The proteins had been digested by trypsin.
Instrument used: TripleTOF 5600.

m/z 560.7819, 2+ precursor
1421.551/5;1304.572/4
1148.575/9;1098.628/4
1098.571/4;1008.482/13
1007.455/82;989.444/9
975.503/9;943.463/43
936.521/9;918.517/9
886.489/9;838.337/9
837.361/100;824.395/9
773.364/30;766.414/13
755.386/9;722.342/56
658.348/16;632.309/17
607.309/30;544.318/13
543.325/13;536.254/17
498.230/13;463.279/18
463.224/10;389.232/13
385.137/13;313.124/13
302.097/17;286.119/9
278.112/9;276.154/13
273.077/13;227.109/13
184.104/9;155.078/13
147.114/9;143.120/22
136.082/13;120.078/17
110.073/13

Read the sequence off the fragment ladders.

With m/z 560.7819 and charge 2+, the precursor has a neutral mass of 1119.549 Da.

Start at 19.018 (water plus a proton) and follow the y series from the C-terminus:
y1 147.114: +128.096 = K
y2 276.154: +129.040 = E
y3 389.232: +113.078 = L/I
y5 607.309: +218.077 = a gap, perhaps A + M(+15.99), or M + S
y6 722.342: +115.033 = D
y7 837.361: +115.019 = D
y9 1007.455: +170.094 = a gap, perhaps A + V, or G + L/I
The gap from the last y ion to the whole peptide (MH+) is 113.10, which corresponds to L/I

Together the steps give L(170.094 Da)DD(218.077 Da)LEK, with each open stretch written as its mass. L is written for L/I.

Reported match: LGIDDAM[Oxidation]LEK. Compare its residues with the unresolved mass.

Gap 170.094 -> GI (170.106)
Gap 218.077 -> AM[Oxidation] (218.073)
Peptide mass: 1119.548 Da (calculated).

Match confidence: almost certain, 99%
Peak identities:
143.120 → a2
147.114 → y1
276.154 → y2
302.097 → DDA internal
389.232 → y3
607.309 → y5
722.342 → y6
773.364 → y7-CH4SO
837.361 → y7
943.463 → y9-CH4SO
989.444 → y9-H2O
1007.455 → y9